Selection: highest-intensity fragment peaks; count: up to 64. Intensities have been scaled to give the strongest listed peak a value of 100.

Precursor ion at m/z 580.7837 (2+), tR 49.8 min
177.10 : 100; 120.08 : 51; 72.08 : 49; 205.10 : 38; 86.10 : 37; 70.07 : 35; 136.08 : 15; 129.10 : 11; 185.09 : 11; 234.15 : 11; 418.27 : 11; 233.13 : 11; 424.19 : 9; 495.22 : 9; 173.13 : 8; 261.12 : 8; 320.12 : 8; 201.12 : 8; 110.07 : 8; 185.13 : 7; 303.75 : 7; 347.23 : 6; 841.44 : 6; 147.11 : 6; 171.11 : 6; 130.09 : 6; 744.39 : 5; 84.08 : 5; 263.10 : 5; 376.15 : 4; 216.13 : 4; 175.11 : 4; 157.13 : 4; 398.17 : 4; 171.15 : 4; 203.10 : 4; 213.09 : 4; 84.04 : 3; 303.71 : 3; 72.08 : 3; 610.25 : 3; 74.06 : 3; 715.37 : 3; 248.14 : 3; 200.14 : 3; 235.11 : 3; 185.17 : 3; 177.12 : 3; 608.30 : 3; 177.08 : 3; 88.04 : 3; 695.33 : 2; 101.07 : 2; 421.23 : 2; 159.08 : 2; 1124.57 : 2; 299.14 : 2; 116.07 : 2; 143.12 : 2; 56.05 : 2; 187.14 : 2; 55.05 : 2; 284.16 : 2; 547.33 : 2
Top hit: GFDPYYALSK, almost certain
Modifications: none | Molecular formula: C56H77N11O16 | Mass error: -1.8 ppm | Matched intensity: 76% | Bond coverage: 7 of 9 | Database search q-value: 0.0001 | Protein match: Chloride transporter, ClC family (FTRO_0100070, A0A3F3H2T7) | Taxon: Fructobacillus tropaeoli
Peaks accounted for: y1 147.11; y2 234.15; y3 347.23; y4 418.27; y6 744.39; y7 841.44; y7++ 421.23; b2 205.10; b3 320.12; y1-H2O 129.10; y1-NH3 130.09; y2-H2O 216.13; a2 177.10; int AL-CO 157.13; int LS-CO 173.13; int DP-CO 185.09; int AL 185.13; int LS 201.12; int DP 213.09; int PY-CO 233.13; int YA 235.11; int PY 261.12; int FD 263.10; int DPY 376.15; int YYA 398.17; int PYY 424.19; int PYYA 495.22; immonium P 70.07; immonium K-NH3 84.08; immonium L/I 86.10; immonium D 88.04; immonium F 120.08; immonium Y 136.08

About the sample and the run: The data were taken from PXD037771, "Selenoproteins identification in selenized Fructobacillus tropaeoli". Sample organism: Fructobacillus tropaeoli. Conditions of this sample: strain: CRL 2034; material: cell-free extract; medium: MRSf; time: 24 h growth; extract: size-exclusion chromatography selenium peak fraction, trypsin digest. For digestion, trypsin was used. Precursors were fragmented using HCD; instrument: Q Exactive HF.